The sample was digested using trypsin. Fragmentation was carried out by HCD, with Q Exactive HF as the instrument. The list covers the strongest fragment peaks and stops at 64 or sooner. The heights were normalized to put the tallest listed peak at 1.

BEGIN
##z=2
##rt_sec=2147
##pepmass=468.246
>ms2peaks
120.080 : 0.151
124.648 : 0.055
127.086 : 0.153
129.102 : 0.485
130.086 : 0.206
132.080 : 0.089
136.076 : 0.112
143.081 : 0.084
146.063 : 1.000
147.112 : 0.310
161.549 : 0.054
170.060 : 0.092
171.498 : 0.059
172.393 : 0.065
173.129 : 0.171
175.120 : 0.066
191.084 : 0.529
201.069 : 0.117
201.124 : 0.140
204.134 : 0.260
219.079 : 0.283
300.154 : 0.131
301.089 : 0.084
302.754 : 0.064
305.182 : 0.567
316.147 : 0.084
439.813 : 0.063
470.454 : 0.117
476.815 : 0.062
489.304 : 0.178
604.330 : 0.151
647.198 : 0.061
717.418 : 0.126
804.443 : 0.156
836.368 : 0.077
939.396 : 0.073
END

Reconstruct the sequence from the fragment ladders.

Neutral precursor mass: 934.477 Da, from m/z 468.246 at charge 2+.

y series (read from the C-terminus; start 19.018, water plus a proton):
y1 147.112: +128.094 = K
y2 204.134: +57.022 = G
y3 305.182: +101.048 = T
y5 489.304: +184.122 = a gap consistent with A + L/I
y6 604.330: +115.026 = D
y7 717.418: +113.088 = L/I
y8 804.443: +87.025 = S
From: last y ion; to: whole peptide (MH+); difference: 131.04 = M

What the steps support is MSLD[184.122]TGK; they leave the rest open. Each L may be isoleucine.

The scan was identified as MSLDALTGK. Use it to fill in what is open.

Gap 184.122 -> AL (184.121)
The whole peptide comes to 934.479 Da, against 934.477 measured.

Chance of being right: 0.99
What each peak is: {"129.102": "y1-H2O", "130.086": "y1-NH3", "147.112": "y1", "191.084": "a2", "201.069": "b2-H2O", "201.124": "y4-NH3++", "204.134": "y2", "219.079": "b2", "300.154": "LDA internal", "305.182": "y3", "489.304": "y5", "604.330": "y6", "717.418": "y7", "804.443": "y8"}